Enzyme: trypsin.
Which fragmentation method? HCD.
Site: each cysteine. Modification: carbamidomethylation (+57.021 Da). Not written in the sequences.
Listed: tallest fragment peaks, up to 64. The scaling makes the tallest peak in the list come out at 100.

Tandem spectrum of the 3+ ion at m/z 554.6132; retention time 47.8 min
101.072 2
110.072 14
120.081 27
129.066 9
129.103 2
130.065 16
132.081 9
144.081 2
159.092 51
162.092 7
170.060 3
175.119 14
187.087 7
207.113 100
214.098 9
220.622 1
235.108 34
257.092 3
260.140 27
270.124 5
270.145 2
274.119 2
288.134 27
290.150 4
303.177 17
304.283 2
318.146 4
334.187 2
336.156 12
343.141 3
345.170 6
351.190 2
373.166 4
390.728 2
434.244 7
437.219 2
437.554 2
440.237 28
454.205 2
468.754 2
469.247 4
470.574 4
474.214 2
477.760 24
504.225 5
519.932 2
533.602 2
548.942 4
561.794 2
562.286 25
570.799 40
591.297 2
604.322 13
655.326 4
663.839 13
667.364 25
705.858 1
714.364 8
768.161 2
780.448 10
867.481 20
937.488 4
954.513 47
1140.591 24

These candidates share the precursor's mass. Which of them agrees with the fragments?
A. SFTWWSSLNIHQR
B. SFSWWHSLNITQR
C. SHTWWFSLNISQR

A, i.e. SFTWWSSLNIHQR. The matched b and y ions number 18 for A, 4 for B and 2 for C.

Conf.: very high, 99%
Fragment ions: {"y1": 175.119, "y2": 303.177, "y3": 440.237, "y3^2+": 220.622, "y5": 667.364, "y5^2+": 334.187, "y6": 780.448, "y6^2+": 390.728, "y7": 867.481, "y7^2+": 434.244, "y8": 954.513, "y8^2+": 477.760, "y9": 1140.591, "y9^2+": 570.799, "y10^2+": 663.839, "y11^2+": 714.364, "b2": 235.108, "b3": 336.156, "y8-17": 937.488, "y8-18^2+": 468.754, "y8-17^2+": 469.247, "y9-18^2+": 561.794, "y9-17^2+": 562.286, "y10-17^2+": 655.326, "b3-18": 318.146, "b4-18": 504.225, "a2": 207.113, "internal TW-28": 260.140, "internal TW-18": 270.124, "internal WS": 274.119, "internal TW": 288.134, "internal WW-28": 345.170, "internal WW": 373.166, "internal TWW": 474.214, "immonium Q": 101.072, "immonium H": 110.072, "immonium F": 120.081, "immonium W": 159.092}